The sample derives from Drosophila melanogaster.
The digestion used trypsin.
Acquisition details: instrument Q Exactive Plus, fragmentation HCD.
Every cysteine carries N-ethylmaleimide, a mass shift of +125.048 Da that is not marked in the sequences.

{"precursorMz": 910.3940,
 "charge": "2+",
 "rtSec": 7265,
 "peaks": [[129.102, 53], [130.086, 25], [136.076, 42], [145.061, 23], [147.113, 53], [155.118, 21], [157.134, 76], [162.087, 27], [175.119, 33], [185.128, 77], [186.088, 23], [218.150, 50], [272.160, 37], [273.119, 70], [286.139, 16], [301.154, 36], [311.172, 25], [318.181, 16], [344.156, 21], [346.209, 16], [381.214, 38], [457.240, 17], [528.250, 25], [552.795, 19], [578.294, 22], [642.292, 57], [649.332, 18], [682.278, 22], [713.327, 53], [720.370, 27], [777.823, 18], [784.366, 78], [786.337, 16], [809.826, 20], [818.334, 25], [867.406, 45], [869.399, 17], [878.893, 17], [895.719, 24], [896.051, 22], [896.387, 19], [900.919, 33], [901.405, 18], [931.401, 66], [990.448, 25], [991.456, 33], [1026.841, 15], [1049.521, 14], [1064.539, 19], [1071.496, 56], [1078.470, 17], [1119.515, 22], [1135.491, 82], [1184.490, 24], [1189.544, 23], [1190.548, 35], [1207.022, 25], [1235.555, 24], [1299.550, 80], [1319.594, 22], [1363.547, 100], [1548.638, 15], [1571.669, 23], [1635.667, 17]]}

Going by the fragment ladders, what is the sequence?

Neutral precursor mass: 1818.773 Da, from m/z 910.3940 at charge 2+.

Here is the y series, read from the C-terminus and starting from water plus a proton (19.018):
y1 147.113: +128.095 = K
y2 218.150: +71.037 = A
y3 381.214: +163.064 = Y
y4 528.250: +147.036 = M(+15.99)
y5 642.292: +114.042 = N
y6 713.327: +71.035 = A
y7 784.366: +71.039 = A
y8 931.401: +147.035 = M(+15.99)
y9 1078.470: +147.069 = F
y10 1135.491: +57.021 = G
y11 1363.547: +228.056 = C(+125.05)
y13 1548.638: +185.091 = possibly A + N, or G + Q
y14 1635.667: +87.029 = S
Delta mass, final y ion to intact peptide (MH+): 184.11 = possibly A + L/I

Starting from a proton (1.007), the b series reads from the N-terminus:
b2 185.128: +184.121 = possibly A + L/I
b3 272.160: +87.032 = S
b5 457.240: +185.080 = possibly A + N, or G + Q

Together the steps give [gap 184.121]S[gap 185.080]CGFM(ox)AANM(ox)YAK, with each open stretch written as its mass.

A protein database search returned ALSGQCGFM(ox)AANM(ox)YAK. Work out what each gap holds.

184.121 Da is AL, whose residues add up to 184.121.
185.080 Da is GQ, whose residues add up to 185.080.
Its calculated mass is 1818.774 Da, and the precursor gives 1818.773.

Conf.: 99%
Ion assignments: 147.113 -> y1, 218.150 -> y2, 381.214 -> y3, 528.250 -> y4, 642.292 -> y5, 713.327 -> y6, 784.366 -> y7, 931.401 -> y8, 1078.470 -> y9, 1135.491 -> y10, 1363.547 -> y11, 682.278 -> y11++, 1548.638 -> y13, 1635.667 -> y14, 818.334 -> y14++, 185.128 -> b2, 272.160 -> b3, 457.240 -> b5, 129.102 -> y1-H2O, 130.086 -> y1-NH3, 578.294 -> y5-CH4SO, 649.332 -> y6-CH4SO, 720.370 -> y7-CH4SO, 867.406 -> y8-CH4SO, 1071.496 -> y10-CH4SO, 1299.550 -> y11-CH4SO, 1571.669 -> y14-CH4SO, 786.337 -> y14-CH4SO++, 809.826 -> y14-NH3++, 311.172 -> b4-H2O, 157.134 -> a2, 145.061 -> int(SG), 186.088 -> int(GQ), 273.119 -> int(SGQ), 136.076 -> immonium Y